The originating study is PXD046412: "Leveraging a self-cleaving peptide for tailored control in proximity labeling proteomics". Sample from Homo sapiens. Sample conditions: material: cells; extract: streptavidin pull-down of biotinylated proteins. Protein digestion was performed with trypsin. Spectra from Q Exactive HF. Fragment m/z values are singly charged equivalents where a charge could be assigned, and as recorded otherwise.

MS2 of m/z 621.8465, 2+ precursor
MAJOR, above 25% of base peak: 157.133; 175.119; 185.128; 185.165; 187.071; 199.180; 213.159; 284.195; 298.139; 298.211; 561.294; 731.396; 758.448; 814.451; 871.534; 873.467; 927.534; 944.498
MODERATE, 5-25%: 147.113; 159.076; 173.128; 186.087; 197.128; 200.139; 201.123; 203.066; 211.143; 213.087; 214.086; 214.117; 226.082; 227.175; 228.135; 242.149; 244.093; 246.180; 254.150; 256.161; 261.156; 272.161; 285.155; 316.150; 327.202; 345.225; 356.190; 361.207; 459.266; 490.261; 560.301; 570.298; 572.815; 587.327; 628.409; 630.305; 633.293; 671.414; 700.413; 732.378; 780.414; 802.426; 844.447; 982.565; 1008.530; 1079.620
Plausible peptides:
- DSLINLQNGIR	0.99
Precursor error: +4.5 ppm
Order not fixed by the main ion series: D1-S2, G9-I10
Marked peaks: 814.451 y7; 298.139 b3-H2O; 175.119 y1; 927.534 y8; 700.413 y6; 587.327 y5; 203.066 b2; 316.150 b3; 459.266 y4; 285.155 internal-NGI; 345.225 y3; 356.190 internal-NLQ; 570.298 y5-NH3